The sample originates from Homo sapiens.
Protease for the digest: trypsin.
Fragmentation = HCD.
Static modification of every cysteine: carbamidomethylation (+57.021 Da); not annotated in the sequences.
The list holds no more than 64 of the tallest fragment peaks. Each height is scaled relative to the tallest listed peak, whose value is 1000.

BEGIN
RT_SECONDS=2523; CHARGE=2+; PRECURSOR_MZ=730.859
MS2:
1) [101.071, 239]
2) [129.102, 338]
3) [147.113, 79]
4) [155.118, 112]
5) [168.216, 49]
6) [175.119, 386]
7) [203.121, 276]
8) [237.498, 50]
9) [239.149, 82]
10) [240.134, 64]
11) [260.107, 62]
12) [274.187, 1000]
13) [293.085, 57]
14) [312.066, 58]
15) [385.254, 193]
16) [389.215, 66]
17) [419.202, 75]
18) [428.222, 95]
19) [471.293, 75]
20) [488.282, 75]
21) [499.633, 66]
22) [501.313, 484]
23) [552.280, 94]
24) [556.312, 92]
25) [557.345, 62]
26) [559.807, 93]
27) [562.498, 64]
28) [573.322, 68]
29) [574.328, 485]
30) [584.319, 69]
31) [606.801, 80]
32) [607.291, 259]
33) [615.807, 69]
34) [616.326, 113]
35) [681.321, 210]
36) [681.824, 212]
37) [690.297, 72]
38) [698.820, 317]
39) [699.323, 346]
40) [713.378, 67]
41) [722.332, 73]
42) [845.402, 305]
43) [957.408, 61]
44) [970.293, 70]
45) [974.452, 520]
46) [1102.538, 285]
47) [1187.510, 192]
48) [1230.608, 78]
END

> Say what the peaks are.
[(274.187, "y2"), (974.452, "y8"), (175.119, "y1"), (1102.538, "y9"), (203.121, "a2"), (607.291, "y10-NH3^2+"), (101.071, "imm(Q)"), (681.824, "y11^2+ iso1"), (681.321, "y11^2+"), (606.801, "y10-H2O^2+"), (1230.608, "y10"), (488.282, "y4"), (615.807, "y10^2+"), (389.215, "y3"), (260.107, "int(MQ)")]

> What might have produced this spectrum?
1. VMQKEDNQVDVR	confident

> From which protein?
Zinc finger MYND domain-containing protein 11 (ZMYND11, Q15326), residues 298 to 309.